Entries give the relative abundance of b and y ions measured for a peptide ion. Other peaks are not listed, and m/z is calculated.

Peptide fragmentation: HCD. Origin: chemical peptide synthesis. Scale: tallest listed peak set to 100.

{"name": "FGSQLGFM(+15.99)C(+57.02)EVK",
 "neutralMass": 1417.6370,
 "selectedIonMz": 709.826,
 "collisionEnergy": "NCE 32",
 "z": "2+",
 "ms2": [[147.113, 14, "y1"], [205.097, 36, "b2"], [246.181, 11, "y2"], [292.129, 11, "b3"], [375.224, 3, "y3"], [420.188, 14, "b4"], [443.694, 1, "y7++"], [500.236, 3, "y8++"], [533.272, 6, "b5"], [535.254, 17, "y4"], [682.290, 17, "y5"], [829.358, 17, "y6"], [886.380, 100, "y7"], [999.464, 44, "y8"], [1127.522, 3, "y9"], [1214.554, 3, "y10"], [1271.576, 7, "y11"]]}

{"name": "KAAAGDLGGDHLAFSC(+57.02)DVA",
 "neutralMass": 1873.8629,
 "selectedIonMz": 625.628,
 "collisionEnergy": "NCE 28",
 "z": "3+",
 "ms2": [[189.123, 6, "y2"], [497.241, 4, "b11++"], [514.262, 4, "b6"], [553.783, 6, "b12++"], [589.302, 29, "b13++"], [627.346, 2, "b7"], [662.836, 30, "b14++"], [706.352, 14, "b15++"], [786.367, 5, "b16++"], [843.881, 100, "b17++"], [856.416, 1, "b10"], [893.415, 3, "b18++"], [1106.559, 2, "b12"], [1177.596, 1, "b13"]]}

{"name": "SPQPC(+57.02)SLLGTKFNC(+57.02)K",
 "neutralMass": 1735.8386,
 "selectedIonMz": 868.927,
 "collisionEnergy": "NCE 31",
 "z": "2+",
 "ms2": [[147.113, 8, "y1"], [185.092, 17, "b2"], [307.143, 17, "y2"], [313.151, 17, "b3"], [421.186, 8, "y3"], [568.255, 17, "y4"], [696.350, 12, "y5"], [712.855, 67, "y12++"], [825.411, 17, "y14++"], [854.419, 46, "y7"], [967.503, 25, "y8"], [1080.587, 8, "y9"], [1167.619, 17, "y10"], [1327.650, 8, "y11"], [1424.703, 100, "y12"], [1552.761, 8, "y13"]]}

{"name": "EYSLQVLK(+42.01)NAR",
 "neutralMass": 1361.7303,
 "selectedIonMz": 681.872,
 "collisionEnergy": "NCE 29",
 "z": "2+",
 "ms2": [[175.119, 8, "y1"], [246.156, 8, "y2"], [293.113, 17, "b2"], [322.198, 2, "y5++"], [360.199, 31, "y3"], [371.732, 1, "y6++"], [380.145, 21, "b3"], [435.761, 5, "y7++"], [492.303, 3, "y8++"], [493.229, 3, "b4"], [530.305, 52, "y4"], [535.819, 1, "y9++"], [621.288, 5, "b5"], [643.389, 100, "y5"], [720.356, 5, "b6"], [742.457, 98, "y6"], [870.516, 92, "y7"], [983.600, 24, "y8"], [1070.632, 43, "y9"]]}

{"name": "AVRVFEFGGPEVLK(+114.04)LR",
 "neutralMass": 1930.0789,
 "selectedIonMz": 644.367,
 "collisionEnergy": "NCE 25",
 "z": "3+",
 "ms2": [[171.113, 4, "b2"], [175.119, 13, "y1"], [288.203, 13, "y2"], [322.216, 6, "y4++"], [327.214, 6, "b3"], [351.700, 3, "b6++"], [371.750, 6, "y5++"], [426.282, 4, "b4"], [453.745, 6, "b8++"], [482.256, 8, "b9++"], [484.798, 77, "y7++"], [513.309, 27, "y8++"], [530.341, 45, "y3"], [530.782, 5, "b10++"], [541.819, 11, "y9++"], [573.351, 6, "b5"], [595.304, 32, "b11++"], [615.354, 10, "y10++"], [643.425, 78, "y4"], [644.838, 100, "b12++"], [701.380, 6, "b13++"], [702.393, 25, "b6"], [742.493, 39, "y5"], [822.449, 5, "b14++"], [849.462, 29, "b7"], [871.536, 13, "y6"], [878.991, 5, "b15++"], [906.483, 29, "b8"], [963.505, 78, "b9"], [968.589, 15, "y7"], [1025.610, 5, "y8"], [1082.632, 8, "y9"], [1189.600, 18, "b11"], [1288.668, 6, "b12"]]}

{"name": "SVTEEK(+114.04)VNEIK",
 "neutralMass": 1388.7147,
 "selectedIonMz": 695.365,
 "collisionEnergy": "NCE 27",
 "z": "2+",
 "ms2": [[147.113, 20, "y1"], [187.108, 35, "b2"], [260.197, 18, "y2"], [288.155, 13, "b3"], [389.239, 7, "y3"], [487.269, 4, "y7++"], [503.282, 25, "y4"], [546.241, 5, "b5"], [551.791, 7, "y8++"], [602.314, 100, "y9++"], [651.849, 4, "y10++"], [788.378, 7, "b6"], [844.489, 28, "y6"], [887.447, 8, "b7"], [973.531, 42, "y7"], [1001.490, 4, "b8"], [1102.574, 33, "y8"], [1130.532, 9, "b9"], [1203.622, 72, "y9"], [1243.616, 8, "b10"]]}

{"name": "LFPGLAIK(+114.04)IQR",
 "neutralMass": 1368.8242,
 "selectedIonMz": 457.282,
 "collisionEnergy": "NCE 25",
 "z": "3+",
 "ms2": [[175.119, 3, "y1"], [261.160, 12, "b2"], [303.178, 4, "y2"], [329.703, 2, "y4++"], [386.245, 2, "y5++"], [416.262, 8, "y3"], [478.306, 1, "y7++"], [506.817, 2, "y8++"], [555.343, 100, "y9++"], [599.355, 1, "b6"], [628.877, 5, "y10++"], [658.399, 9, "y4"], [771.484, 6, "y5"], [842.521, 6, "y6"], [955.605, 2, "y7"], [1012.626, 3, "y8"]]}

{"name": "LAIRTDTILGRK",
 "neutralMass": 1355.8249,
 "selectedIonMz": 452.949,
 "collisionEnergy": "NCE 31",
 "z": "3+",
 "ms2": [[147.113, 13, "y1"], [185.128, 13, "b2"], [237.163, 13, "y4++"], [293.705, 4, "y5++"], [335.698, 2, "b6++"], [344.229, 4, "y6++"], [360.235, 34, "y3"], [386.222, 4, "b7++"], [452.267, 2, "y8++"], [473.319, 78, "y4"], [530.317, 8, "y9++"], [586.404, 9, "y5"], [586.859, 68, "y10++"], [605.867, 3, "b11++"], [622.378, 100, "y11++"], [670.388, 15, "b6"], [687.451, 5, "y6"], [771.436, 37, "b7"], [884.520, 9, "b8"], [903.526, 1, "y8"]]}

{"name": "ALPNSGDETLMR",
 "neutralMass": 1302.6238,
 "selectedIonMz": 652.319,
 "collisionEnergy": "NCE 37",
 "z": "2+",
 "ms2": [[175.119, 29, "y1"], [185.128, 8, "b2"], [306.159, 11, "y2"], [419.243, 12, "y3"], [520.291, 25, "y4"], [560.259, 17, "y10++"], [649.334, 50, "y5"], [764.361, 19, "y6"], [821.382, 37, "y7"], [908.414, 100, "y8"], [1022.457, 94, "y9"], [1119.510, 48, "y10"]]}

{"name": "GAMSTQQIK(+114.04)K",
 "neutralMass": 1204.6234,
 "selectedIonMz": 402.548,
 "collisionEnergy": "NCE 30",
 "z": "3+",
 "ms2": [[129.066, 60, "b2"], [147.113, 43, "y1"], [379.730, 7, "y5++"], [389.251, 100, "y2"], [430.253, 11, "y6++"], [473.769, 9, "y7++"], [502.335, 54, "y3"], [630.393, 51, "y4"], [758.452, 33, "y5"], [859.500, 20, "y6"], [946.532, 25, "y7"]]}